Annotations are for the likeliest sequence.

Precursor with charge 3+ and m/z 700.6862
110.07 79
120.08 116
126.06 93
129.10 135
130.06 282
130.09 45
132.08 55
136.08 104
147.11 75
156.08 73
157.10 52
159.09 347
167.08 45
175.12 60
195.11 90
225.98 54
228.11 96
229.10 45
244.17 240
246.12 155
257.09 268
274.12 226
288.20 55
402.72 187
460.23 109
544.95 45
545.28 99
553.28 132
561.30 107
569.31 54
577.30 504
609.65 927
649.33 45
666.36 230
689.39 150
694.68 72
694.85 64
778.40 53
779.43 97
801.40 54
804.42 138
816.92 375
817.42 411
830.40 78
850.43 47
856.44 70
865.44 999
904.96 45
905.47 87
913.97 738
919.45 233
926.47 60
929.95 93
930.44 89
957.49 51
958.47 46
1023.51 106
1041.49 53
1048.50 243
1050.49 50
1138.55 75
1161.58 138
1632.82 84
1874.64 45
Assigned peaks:
147.11 y1 +K
244.17 y2 +P
561.30 y5 +GPY
689.39 y6 +K
804.42 y7 +D
402.72 y7^2+
919.45 y8 +N[+0.9840]
460.23 y8^2+
1048.50 y9 +E
1161.58 y10 +L
694.85 y12^2+ +NI
1632.82 y14 +PF
816.92 y14^2+
865.44 y15^2+ +P
577.30 y15^3+
913.97 y16^2+ +P
609.65 y16^3+
957.49 y17^2+ +S
274.12 b2 +WS
129.10 y1-H2O
130.09 y1-NH3
856.44 y15-H2O^2+
904.96 y16-H2O^2+
246.12 a2
694.68 prec-H2O^3+
195.11 int(PP)
553.28 int(PPPFN)
569.31 int(PPFNI)
666.36 int(PPPFNI)
120.08 imm F
136.08 imm Y
159.09 imm W
817.42 y14^2+ M+1
What it could be:
1) WSPPPFNILEN[+0.9840]DKGPYPK, probability 0.99
Mods: deamidation on N11 | Explained intensity: 75% | Backbone bonds with an ion: 13 of 17 | Residues whose order the peaks leave open: P5-F6, N7-I8, G14-Y16

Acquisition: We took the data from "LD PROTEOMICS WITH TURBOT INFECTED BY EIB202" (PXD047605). The origin of the sample is Scophthalmus maximus. Recorded for this sample: material: liver lipid droplets; time: 48 hours post-injection; treatment: PBS injection (control). The proteins had been digested by trypsin. Tandem mass spectra were obtained on Q Exactive HF by means of HCD fragmentation.